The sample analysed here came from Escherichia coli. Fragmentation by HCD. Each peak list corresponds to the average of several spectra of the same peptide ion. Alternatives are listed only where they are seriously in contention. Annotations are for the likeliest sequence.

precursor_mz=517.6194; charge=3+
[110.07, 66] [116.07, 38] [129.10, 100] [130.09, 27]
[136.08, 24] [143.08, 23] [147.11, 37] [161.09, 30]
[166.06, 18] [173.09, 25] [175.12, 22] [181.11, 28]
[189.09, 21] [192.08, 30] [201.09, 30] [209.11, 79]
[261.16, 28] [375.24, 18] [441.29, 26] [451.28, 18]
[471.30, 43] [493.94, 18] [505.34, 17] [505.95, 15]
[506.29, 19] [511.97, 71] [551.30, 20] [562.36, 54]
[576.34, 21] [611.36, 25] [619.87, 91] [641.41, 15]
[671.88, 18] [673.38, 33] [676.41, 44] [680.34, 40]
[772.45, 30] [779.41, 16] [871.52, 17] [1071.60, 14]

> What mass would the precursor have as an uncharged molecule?
The neutral mass is 1549.836 Da, from (m/z − 1.00728) × 3.

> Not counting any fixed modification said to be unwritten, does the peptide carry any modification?
The answer is no.

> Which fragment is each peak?
110.07 immonium H; 129.10 y1-H2O; 130.09 y1-NH3; 147.11 y1; 181.11 a2; 209.11 b2; 493.94 y13(3+); 551.30 b6; 671.88 y12(2+); 673.38 y5; 680.34 b7; 772.45 y6; 779.41 b8; 871.52 y7; 1071.60 y9

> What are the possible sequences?
* AHGTIAEVVNHFKK, probability 99%